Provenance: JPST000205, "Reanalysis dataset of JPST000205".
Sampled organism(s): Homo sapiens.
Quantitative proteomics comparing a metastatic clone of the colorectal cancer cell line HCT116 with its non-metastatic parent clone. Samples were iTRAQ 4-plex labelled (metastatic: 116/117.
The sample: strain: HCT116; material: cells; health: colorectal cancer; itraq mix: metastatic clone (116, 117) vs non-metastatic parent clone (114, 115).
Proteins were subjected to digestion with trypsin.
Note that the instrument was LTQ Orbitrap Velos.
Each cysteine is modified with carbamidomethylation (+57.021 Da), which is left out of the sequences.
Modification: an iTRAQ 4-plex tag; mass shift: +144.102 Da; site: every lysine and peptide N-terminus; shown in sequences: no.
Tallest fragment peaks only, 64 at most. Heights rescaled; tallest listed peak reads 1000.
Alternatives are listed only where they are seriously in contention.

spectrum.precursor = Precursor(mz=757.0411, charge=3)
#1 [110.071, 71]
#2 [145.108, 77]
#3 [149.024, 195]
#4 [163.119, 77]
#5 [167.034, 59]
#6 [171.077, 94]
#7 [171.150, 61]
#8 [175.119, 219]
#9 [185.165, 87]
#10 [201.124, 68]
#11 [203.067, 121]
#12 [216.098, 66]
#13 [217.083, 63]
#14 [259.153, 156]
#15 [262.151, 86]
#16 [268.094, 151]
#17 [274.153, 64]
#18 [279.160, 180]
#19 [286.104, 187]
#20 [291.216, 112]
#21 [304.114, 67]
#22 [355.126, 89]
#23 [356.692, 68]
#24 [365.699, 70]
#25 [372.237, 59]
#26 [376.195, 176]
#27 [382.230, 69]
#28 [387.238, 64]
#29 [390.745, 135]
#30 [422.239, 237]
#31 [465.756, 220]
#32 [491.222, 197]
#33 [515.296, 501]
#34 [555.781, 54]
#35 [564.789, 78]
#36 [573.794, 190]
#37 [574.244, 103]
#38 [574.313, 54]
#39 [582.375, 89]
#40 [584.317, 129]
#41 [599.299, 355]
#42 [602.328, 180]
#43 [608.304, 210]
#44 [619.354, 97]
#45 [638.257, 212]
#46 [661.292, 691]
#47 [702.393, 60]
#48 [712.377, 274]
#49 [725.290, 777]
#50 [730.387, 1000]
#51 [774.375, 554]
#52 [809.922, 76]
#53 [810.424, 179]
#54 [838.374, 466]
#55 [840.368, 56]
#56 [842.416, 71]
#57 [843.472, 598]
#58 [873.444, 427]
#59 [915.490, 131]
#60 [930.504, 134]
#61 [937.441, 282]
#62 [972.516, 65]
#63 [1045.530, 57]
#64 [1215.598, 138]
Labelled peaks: 145.108 -> whole tag, 175.119 -> y1, 201.124 -> internal IS, 203.067 -> internal SD, 216.098 -> internal QS, 217.083 -> internal DT, 262.151 -> y2, 274.153 -> b1, 286.104 -> internal SDT-H2O, 304.114 -> internal SDT, 376.195 -> y3, 387.238 -> b2, 491.222 -> y4, 515.296 -> b3, 584.317 -> b4-H2O, 602.328 -> b4, 638.257 -> y5, 661.292 -> y6-CH4SO, 702.393 -> a5, 712.377 -> b5-H2O, 725.290 -> y6, 730.387 -> b5, 774.375 -> y7-CH4SO, 838.374 -> y7, 843.472 -> b6, 873.444 -> y8-CH4SO, 930.504 -> b7, 937.441 -> y8, 972.516 -> y9-CH4SO, 1045.530 -> b8, 1215.598 -> b10-H2O
ID: ELQSQISDTSVVLSM[Oxidation]DNSR, 99%
Formula: C89[13C]3H157N26[15N]O37S
Calculated mass: 2268.1025 Da
Share of listed intensity explained: 67%
Cleavages seen: 16 of 18
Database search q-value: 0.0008
Neutral mass: 2268.101 Da